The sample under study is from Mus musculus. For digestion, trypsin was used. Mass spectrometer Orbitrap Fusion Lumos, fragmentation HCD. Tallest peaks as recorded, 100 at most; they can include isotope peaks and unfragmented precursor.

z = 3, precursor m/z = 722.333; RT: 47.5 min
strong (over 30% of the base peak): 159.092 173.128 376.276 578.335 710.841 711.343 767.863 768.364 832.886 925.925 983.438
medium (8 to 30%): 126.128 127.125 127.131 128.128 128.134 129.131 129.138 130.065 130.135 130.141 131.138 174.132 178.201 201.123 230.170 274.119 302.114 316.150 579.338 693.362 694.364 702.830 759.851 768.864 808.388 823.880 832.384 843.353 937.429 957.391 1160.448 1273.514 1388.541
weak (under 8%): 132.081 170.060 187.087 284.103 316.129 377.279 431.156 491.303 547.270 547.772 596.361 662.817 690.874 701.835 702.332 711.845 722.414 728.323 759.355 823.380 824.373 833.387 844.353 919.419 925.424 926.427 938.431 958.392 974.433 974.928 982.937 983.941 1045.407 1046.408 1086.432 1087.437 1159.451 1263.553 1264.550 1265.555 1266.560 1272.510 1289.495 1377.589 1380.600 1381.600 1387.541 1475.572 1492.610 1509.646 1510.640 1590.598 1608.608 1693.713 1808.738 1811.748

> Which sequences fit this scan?
SLDWENPTEREDDSDK(+229.16) (prob. 0.99)

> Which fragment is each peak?
126.128 reporter ion | 127.125 reporter ion | 127.131 reporter ion | 128.128 reporter ion | 128.134 reporter ion | 129.131 reporter ion | 129.138 reporter ion | 130.135 reporter ion | 130.141 reporter ion | 131.138 reporter ion | 159.092 W immonium | 173.128 a2+ | 174.132 a2+ isotope | 201.123 b2+ | 230.170 cleaved tag | 274.119 internal DW-CO | 302.114 internal DW | 316.129 internal WE | 316.150 b3+ | 376.276 y1+ | 377.279 y1+ isotope | 431.156 internal DWE | 491.303 y2+ | 547.270 y7++ | 547.772 y7++ isotope | 578.335 y3+ | 579.338 y3+ isotope | 693.362 y4+ | 694.364 y4+ isotope | 701.835 y10-H2O++ | 702.332 y10-NH3++ | 702.830 y10-NH3++ isotope | 710.841 y10++ | 711.343 y10++ isotope | 711.845 y10++ 2nd isotope | 728.323 internal PTERED | 759.355 y11-NH3++ | 767.863 y11++ | 768.364 y11++ isotope | 768.864 y11++ 2nd isotope | 808.388 y5+ | 823.380 y12-H2O++ | 832.384 y12++ | 919.419 y6-H2O+ | 925.424 y13++ | 937.429 y6+ | 938.431 y6+ isotope | 974.433 y14-NH3++ | 974.928 y14-NH3++ isotope | 982.937 y14++